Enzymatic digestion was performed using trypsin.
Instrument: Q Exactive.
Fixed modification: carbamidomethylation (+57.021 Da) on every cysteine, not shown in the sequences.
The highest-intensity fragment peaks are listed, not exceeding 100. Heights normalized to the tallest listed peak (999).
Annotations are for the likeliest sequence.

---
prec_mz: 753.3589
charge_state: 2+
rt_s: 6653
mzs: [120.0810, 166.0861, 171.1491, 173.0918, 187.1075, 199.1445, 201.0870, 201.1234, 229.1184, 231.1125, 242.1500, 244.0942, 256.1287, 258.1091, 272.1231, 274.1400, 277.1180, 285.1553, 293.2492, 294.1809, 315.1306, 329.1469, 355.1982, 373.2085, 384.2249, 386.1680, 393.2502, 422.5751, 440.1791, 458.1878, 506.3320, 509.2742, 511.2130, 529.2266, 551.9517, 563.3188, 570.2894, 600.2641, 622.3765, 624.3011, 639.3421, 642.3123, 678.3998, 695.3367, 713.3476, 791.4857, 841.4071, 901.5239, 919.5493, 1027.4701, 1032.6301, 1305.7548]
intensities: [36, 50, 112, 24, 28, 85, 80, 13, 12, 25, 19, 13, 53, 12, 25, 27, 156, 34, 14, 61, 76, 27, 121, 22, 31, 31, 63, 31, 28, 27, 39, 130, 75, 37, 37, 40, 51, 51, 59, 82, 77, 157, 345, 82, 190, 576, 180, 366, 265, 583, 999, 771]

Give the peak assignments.
120.0810 -> F immonium | 166.0861 -> y1 | 244.0942 -> int. GAD | 258.1091 -> b3 | 272.1231 -> int. AAE | 277.1180 -> y2-H2O | 315.1306 -> int. AGAD | 329.1469 -> b4 | 440.1791 -> b5-H2O | 458.1878 -> b5 | 511.2130 -> b6-H2O | 529.2266 -> b6 | 624.3011 -> b7-H2O | 642.3123 -> b7 | 695.3367 -> b8-H2O | 713.3476 -> b8 | 841.4071 -> b10 | 1027.4701 -> b12

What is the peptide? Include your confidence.
EGAAEALAAGADIAEF (99%)

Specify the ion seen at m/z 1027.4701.
m/z 1027.4701 is b12: the first 12 residues (EGAAEALAAGAD), charge 1+.

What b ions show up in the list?
b3, b4, b5, b6, b7, b8, b10 and b12.

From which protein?
UDP-glucose:glycoprotein glucosyltransferase 1 (UGGT1, Q9NYU2), residues 836 to 851.

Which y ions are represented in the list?
y1.